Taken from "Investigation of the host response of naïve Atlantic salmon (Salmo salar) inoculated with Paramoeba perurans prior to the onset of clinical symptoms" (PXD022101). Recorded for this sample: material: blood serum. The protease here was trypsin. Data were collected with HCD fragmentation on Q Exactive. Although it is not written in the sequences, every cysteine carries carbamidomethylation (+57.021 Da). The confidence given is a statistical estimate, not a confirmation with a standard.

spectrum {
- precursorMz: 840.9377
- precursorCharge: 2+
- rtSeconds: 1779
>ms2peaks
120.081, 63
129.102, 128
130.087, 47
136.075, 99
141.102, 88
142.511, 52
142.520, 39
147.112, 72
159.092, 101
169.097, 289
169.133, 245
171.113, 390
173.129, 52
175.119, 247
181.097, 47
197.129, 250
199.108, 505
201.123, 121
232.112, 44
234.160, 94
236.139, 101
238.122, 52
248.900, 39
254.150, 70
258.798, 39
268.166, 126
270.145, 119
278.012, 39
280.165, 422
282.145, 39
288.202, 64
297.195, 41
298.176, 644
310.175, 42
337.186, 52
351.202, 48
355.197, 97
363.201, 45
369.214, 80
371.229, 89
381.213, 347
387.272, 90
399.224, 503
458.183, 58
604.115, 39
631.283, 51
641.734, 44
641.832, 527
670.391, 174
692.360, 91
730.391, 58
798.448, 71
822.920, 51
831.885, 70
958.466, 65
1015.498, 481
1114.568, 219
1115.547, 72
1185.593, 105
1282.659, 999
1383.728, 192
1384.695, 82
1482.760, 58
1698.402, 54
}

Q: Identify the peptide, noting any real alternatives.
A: TPVTPAVGCQGPEVLR (confidence 99%)

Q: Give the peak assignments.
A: PA-CO internal = 141.102, PA internal = 169.097, PV-CO internal = 169.133, a_2 = 171.113, VT-CO internal = 173.129, y_1 = 175.119, b_2-H2O = 181.097, PV internal = 197.129, b_2 = 199.108, VT internal = 201.123, PAV internal = 268.166, TPA internal = 270.145, b_3-H2O = 280.165, y_2 = 288.202, b_3 = 298.176, VTPA internal = 369.214, a_4 = 371.229, b_4-H2O = 381.213, y_3 = 387.272, b_4 = 399.224, y_12++ = 641.832, y_6 = 670.391, y_13++ = 692.360, y_7 = 798.448, y_9 = 1015.498, y_10 = 1114.568, y_11 = 1185.593, y_12 = 1282.659, y_14 = 1482.760

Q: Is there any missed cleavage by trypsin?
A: None present.

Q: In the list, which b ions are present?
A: b2, b3 and b4.

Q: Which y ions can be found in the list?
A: y1, y2, y3, y6, y7, y9, y10, y11, y12, y13 and y14.

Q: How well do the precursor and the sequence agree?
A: Referenced to the computed m/z of 840.9405, the error is -3.4 ppm.